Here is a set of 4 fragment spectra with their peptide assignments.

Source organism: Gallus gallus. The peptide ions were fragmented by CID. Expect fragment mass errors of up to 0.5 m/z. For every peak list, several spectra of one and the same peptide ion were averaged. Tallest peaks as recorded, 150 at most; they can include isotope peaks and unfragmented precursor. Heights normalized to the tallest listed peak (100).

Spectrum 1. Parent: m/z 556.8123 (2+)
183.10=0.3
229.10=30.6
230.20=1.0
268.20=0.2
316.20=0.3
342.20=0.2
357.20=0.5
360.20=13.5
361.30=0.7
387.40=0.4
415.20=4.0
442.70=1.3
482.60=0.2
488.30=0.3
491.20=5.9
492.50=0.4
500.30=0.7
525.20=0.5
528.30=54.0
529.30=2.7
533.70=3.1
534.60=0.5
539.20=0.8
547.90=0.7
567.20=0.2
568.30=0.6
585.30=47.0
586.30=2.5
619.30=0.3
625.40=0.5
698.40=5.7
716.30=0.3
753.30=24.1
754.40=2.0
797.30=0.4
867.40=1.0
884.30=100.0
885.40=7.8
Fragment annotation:
229.10  y_2 +PL
360.20  y_3 +M
585.30  y_5 +PQ
698.40  y_6 +L
415.20  b_4
528.30  b_5 +L
753.30  b_7 +PQ
884.30  b_8 +M
361.30  y_3 isotope
529.30  b_5 isotope
586.30  y_5 isotope
754.40  b_7 isotope
885.40  b_8 isotope
Top candidate: FPAVLPQMPL, highly likely
Monoisotopic mass: 1111.6100 Da; Matched intensity: 93%; Taxon: Gallus gallus; Stretches of unproven order: F1-V4, P6-Q7, P9-L10

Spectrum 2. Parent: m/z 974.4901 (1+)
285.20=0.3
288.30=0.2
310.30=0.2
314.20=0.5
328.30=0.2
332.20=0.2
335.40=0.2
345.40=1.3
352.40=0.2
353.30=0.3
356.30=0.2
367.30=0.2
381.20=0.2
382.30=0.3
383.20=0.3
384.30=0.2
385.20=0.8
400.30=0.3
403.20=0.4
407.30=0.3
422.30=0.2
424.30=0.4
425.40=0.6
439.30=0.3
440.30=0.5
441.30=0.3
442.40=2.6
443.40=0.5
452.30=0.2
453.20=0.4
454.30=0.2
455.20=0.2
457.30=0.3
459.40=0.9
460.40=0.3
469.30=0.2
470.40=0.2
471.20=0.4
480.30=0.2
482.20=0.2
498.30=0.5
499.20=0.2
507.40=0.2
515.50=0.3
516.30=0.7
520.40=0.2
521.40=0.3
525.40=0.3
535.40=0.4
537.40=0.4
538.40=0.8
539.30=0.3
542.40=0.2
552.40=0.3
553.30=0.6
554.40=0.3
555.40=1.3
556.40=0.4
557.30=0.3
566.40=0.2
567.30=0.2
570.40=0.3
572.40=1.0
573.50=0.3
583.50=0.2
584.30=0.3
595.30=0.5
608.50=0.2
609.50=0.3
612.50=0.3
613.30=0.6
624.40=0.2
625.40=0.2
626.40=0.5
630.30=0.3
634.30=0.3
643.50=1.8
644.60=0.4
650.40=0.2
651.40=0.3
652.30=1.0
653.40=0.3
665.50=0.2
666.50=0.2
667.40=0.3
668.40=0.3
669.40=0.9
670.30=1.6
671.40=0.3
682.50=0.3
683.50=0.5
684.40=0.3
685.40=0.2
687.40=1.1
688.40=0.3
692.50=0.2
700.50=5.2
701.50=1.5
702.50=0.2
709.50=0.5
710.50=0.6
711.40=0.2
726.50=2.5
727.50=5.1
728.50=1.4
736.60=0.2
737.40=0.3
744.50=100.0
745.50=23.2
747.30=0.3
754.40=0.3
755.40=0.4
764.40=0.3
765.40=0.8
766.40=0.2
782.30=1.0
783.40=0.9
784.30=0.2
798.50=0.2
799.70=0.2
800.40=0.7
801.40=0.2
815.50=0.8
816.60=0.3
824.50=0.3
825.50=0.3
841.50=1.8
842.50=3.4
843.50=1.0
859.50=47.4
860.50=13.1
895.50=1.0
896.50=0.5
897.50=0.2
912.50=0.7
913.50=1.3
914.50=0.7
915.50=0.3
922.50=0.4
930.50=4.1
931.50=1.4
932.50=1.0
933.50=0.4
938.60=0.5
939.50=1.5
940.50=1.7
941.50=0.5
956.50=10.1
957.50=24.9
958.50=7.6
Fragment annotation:
744.50  y_7
859.50  y_8 +D
956.50  precursor-H2O
957.50  precursor-NH3
745.50  y_7 isotope
860.50  y_8 isotope
Top candidate: DDTALNGIR, almost certain
Monoisotopic mass: 973.4829 Da; Matched intensity: 69%; Taxon: Gallus gallus; Stretches of unproven order: T3-R9

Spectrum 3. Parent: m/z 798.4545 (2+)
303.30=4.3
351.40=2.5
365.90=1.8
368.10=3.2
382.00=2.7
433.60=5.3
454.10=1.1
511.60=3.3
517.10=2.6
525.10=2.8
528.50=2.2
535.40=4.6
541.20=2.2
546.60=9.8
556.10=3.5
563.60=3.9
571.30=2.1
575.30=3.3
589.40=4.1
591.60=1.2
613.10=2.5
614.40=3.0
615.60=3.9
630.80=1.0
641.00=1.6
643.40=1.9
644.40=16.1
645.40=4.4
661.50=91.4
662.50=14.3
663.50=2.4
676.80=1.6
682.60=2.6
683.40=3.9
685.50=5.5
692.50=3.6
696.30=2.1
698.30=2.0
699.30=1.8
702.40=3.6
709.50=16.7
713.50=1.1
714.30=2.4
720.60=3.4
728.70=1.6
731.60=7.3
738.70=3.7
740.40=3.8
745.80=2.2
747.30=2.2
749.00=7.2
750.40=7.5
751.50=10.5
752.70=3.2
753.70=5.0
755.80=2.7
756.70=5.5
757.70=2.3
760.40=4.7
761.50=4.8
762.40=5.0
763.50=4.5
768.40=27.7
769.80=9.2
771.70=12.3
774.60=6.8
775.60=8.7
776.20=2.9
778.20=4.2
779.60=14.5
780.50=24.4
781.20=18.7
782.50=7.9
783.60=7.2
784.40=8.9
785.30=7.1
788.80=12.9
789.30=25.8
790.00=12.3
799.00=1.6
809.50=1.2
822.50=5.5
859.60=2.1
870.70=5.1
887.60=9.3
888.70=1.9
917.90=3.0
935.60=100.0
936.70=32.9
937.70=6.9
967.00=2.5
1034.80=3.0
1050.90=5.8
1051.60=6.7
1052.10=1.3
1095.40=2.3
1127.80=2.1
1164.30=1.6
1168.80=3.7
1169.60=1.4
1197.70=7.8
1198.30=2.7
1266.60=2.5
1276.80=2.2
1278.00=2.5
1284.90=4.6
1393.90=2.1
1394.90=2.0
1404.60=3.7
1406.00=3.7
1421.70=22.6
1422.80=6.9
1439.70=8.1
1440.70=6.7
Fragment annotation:
541.20  y_5
709.50  y_7 +PA
822.50  y_8 +L
935.60  y_9 +L
1276.80  y_12 +LLD
1439.70  y_13 +Y
546.60  b_4
661.50  b_5 +D
774.60  b_6 +L
887.60  b_7 +L
1197.70  b_11
1284.90  b_12 +S
1421.70  b_13 +H
692.50  y_7-NH3
303.30  b_2-NH3
644.40  b_5-NH3
789.30  precursor-H2O++
645.40  b_5-NH3 isotope
662.50  b_5 isotope
888.70  b_7 isotope
936.70  y_9 isotope
1440.70  y_13 isotope
Top candidate: RYLLDLLPAAASHR, almost certain
Monoisotopic mass: 1594.8944 Da; Matched intensity: 48%; Taxon: Gallus gallus; Stretches of unproven order: P8-A9

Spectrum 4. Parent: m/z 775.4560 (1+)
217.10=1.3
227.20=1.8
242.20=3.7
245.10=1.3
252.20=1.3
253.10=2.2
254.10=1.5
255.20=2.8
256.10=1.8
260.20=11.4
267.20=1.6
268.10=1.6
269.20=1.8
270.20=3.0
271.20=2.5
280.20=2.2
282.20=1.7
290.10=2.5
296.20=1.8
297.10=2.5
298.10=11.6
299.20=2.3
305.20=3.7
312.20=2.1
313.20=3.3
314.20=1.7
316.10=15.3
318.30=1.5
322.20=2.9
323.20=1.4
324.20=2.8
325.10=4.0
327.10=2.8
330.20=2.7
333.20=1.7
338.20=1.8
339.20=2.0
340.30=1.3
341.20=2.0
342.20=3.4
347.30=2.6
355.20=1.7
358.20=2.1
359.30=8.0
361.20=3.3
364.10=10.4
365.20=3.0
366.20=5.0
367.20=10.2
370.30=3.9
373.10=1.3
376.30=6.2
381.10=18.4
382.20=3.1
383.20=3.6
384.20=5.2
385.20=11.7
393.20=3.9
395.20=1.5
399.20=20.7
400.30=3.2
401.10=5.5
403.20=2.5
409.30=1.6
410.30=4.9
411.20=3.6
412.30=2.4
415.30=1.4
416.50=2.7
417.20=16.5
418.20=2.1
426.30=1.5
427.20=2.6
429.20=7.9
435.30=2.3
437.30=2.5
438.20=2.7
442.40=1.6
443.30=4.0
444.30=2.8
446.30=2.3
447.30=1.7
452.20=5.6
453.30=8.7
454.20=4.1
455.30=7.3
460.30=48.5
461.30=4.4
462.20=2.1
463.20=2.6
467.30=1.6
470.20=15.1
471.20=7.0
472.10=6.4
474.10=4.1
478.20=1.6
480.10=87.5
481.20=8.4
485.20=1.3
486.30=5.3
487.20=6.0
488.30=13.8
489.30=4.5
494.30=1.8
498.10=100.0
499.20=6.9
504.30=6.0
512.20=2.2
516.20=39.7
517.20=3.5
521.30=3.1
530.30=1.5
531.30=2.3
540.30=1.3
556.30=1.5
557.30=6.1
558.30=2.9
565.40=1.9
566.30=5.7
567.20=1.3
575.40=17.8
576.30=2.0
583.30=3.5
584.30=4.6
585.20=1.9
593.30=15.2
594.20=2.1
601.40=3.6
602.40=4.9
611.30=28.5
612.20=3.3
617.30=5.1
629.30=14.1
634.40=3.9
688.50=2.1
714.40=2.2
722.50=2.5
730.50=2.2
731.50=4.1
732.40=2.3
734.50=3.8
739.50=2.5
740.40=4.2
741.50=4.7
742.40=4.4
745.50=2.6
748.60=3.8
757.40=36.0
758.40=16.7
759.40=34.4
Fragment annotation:
260.20  y_2 +IK
460.30  y_4 +TV
575.40  y_5 +D
316.10  b_3 +SID
417.20  b_4 +T
516.20  b_5 +V
629.30  b_6 +I
399.20  b_4-H2O
611.30  b_6-H2O
488.30  a_5
757.40  precursor-H2O
400.30  b_4-H2O isotope
418.20  b_4 isotope
461.30  y_4 isotope
517.20  b_5 isotope
576.30  y_5 isotope
612.20  b_6-H2O isotope
Top candidate: SIDTVIK, almost certain
Monoisotopic mass: 774.4487 Da; Matched intensity: 28%; Taxon: Gallus gallus; Stretches of unproven order: S1-I2